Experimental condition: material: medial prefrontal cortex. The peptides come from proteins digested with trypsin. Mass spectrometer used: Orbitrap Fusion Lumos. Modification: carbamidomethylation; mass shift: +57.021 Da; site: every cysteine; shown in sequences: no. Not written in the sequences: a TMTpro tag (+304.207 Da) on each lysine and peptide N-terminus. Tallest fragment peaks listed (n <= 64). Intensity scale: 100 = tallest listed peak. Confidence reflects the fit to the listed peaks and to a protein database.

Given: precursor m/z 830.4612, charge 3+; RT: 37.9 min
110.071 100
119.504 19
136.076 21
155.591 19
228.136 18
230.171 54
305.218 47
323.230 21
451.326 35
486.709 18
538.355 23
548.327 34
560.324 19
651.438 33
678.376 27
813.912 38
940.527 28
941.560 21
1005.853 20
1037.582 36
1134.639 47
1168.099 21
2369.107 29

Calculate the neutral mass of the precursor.
Mass (neutral) 2488.362 Da, computed as (m/z − 1.00728) × 3.

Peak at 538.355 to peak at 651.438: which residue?
A residue mass of 113.084, that of leucine or isoleucine (L/I), matches the observed gap of 113.083.

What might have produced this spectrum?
{"KGWDMEPPSSDLSK": 0.99}

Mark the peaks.
y1 = 451.326; y2 = 538.355; y3 = 651.438; y6 = 940.527; y7 = 1037.582; y8 = 1134.639; b4++ = 548.327; b6++ = 678.376; cleaved tag = 305.218

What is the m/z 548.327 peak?
The m/z 548.327 peak is b4++, meaning the first 4 residues (KGWD), charge 2+.